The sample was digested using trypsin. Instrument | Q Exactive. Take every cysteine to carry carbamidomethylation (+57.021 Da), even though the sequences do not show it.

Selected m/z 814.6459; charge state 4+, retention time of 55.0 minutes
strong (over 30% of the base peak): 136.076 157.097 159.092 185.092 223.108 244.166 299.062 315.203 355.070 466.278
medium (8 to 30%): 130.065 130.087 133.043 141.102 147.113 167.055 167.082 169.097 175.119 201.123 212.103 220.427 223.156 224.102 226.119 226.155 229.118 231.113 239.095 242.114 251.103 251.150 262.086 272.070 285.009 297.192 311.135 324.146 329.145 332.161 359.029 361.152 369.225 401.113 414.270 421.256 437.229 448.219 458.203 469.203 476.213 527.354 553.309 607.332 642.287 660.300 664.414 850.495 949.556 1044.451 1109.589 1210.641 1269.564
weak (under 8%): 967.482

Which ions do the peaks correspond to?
{"y2": 244.166, "imm. W": 159.092, "a2": 157.097, "b2": 185.092, "y3": 315.203, "imm. Y": 136.076, "y1": 147.113, "internal PN": 212.103, "y7": 850.495, "y6": 664.414, "y2-H2O": 226.155, "b4": 329.145, "b3-H2O": 224.102, "y1-NH3": 130.087, "b4-H2O": 311.135, "b3": 242.114, "b2-H2O": 167.082, "y4": 414.270, "internal WH": 324.146, "imm. C(cam)": 133.043, "internal HIVA": 421.256, "y5": 527.354, "b7-H2O": 660.300, "internal HI-CO": 223.156, "y10": 1210.641, "internal PAG": 226.119, "internal PA": 169.097, "internal VTC": 361.152, "internal HI": 251.150, "internal PA-CO": 141.102, "internal WHI": 437.229, "y9": 1109.589, "b5": 476.213, "internal TC": 262.086, "a5": 448.219, "internal VT": 201.123, "b5-H2O": 458.203, "b12-H2O": 1269.564, "y3-H2O": 297.192, "y8": 949.556, "internal YPA": 332.161}

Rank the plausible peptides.
PSGSFTTPNWPDRDYPAGVTCVWHIVAPK
Estimated confidence: 99%

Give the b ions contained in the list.
b2, b3, b4 and b5.

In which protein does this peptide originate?
Procollagen C-endopeptidase enhancer 2 (PCOLCE2, A0A9L0S491), residues 160 to 188.